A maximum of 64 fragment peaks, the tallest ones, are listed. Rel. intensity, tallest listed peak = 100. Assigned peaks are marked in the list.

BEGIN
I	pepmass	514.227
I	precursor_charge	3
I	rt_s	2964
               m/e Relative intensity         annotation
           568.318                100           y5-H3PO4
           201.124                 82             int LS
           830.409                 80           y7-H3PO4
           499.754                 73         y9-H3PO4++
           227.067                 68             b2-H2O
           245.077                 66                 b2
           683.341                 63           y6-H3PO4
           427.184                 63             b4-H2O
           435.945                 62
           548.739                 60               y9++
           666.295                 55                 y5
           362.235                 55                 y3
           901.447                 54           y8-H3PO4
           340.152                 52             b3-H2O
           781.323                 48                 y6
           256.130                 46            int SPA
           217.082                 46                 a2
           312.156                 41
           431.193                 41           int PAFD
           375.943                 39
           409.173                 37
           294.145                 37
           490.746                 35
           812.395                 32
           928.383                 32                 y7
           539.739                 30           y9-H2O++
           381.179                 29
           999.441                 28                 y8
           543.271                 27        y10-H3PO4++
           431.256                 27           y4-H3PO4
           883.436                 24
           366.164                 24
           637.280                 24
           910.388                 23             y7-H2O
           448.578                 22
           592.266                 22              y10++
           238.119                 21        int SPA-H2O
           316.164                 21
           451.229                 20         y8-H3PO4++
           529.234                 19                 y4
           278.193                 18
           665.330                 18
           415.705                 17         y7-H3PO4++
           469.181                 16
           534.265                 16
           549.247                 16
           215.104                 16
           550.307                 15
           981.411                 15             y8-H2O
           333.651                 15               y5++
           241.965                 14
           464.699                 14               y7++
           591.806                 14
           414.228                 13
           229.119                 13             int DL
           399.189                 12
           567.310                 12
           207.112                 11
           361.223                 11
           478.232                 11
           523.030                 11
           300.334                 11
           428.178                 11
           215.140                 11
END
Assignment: EDLSPAFDHS[Phospho]PNK[Label:2H(4)]
Reliability: high
Molecular formula: C63H90[2H]4N17O26P; Bond coverage: 9 of 12; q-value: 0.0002; Protein: Tyrosine-protein phosphatase non-receptor type 2 (PTPN2, P17706); Neutral mass: 1539.659 Da; Order not shown by the fragments: E1-D2, P11-K13

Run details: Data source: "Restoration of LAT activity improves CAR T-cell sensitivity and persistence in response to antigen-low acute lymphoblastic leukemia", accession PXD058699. Source organism: Homo sapiens. Sample details: strain: Jurkat (CD22BBz CAR clone) co-incubated with NALM6; material: cells; time: 15 min co-incubation; extract: phosphopeptides (TiO2 and Fe-NTA enrichment); fraction: high pH fraction 11. Digest: trypsin. Setup: Q Exactive HF-X, HCD.